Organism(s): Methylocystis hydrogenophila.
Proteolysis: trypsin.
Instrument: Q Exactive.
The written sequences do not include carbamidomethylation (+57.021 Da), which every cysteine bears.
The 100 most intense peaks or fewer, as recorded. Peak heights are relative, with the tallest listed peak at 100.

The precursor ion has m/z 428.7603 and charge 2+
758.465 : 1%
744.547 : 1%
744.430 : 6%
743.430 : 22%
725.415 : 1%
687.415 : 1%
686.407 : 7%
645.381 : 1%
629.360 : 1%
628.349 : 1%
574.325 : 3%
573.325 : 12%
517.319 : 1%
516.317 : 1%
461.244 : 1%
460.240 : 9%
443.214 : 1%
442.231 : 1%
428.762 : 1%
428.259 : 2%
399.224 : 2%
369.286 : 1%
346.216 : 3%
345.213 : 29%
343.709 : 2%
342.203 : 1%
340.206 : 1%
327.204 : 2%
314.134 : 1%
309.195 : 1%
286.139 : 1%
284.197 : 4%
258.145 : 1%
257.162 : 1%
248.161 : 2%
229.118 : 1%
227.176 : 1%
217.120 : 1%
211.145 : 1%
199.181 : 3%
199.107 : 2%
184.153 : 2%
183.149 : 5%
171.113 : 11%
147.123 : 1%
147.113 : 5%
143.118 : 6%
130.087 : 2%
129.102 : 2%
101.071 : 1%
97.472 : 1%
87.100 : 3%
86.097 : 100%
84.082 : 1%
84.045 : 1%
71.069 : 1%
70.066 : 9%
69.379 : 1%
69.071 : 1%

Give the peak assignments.
mz,ion
147.113,y(1)
248.161,y(2)
345.213,y(3)
460.240,y(4)
573.325,y(5)
686.407,y(6)
343.709,y(6)^2+
743.430,y(7)
171.113,b(2)
284.197,b(3)
129.102,y(1)-H2O
130.087,y(1)-NH3
327.204,y(3)-H2O
442.231,y(4)-H2O
443.214,y(4)-NH3
725.415,y(7)-H2O
143.118,a(2)
428.762,precursor^2+
199.107,int. PT
199.181,int. II-CO
227.176,int. II
229.118,int. ID
314.134,int. DPT
342.203,int. IID
399.224,int. GIID
70.066,immonium P
84.082,immonium K-NH3
86.097,immonium L/I
71.069,immonium P iso1
87.100,immonium L/I iso1
346.216,y(3) iso1
461.244,y(4) iso1
574.325,y(5) iso1
687.415,y(6) iso1
744.430,y(7) iso1

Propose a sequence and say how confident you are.
LGIIDPTK
Probability: 99%

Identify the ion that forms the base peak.
The peak at m/z 86.097 is assigned to immonium L/I, which represents the immonium ion of leucine or isoleucine.

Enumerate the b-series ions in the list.
b2 and b3.

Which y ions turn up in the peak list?
y1, y2, y3, y4, y5, y6 and y7.